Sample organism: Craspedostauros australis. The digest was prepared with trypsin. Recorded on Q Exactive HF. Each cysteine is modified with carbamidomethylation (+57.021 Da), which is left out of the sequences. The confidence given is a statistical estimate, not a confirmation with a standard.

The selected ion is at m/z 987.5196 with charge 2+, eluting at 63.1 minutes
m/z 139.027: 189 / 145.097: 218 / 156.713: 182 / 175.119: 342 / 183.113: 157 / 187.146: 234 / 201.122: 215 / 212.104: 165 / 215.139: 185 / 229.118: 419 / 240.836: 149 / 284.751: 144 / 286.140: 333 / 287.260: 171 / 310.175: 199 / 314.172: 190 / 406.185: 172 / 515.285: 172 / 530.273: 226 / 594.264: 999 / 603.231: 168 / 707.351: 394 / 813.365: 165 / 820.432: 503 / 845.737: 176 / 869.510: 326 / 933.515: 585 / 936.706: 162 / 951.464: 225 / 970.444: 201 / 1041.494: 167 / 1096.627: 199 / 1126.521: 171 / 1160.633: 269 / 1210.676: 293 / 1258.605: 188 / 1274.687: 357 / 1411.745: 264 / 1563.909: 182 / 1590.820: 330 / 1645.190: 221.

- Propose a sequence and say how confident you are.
  IDGVDSLNNILLIGM[+15.9949]TNR
Chance of being right: 99%
Lower-ranked matches: n/a

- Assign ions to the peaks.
  175.119 y1 +R | 594.264 y5 | 707.351 y6 +I | 820.432 y7 +L | 933.515 y8 +L | 1160.633 y10 +NI | 1274.687 y11 +N | 229.118 b2 +ID | 286.140 b3 +G | 515.285 y9-17(2+) | 201.122 a2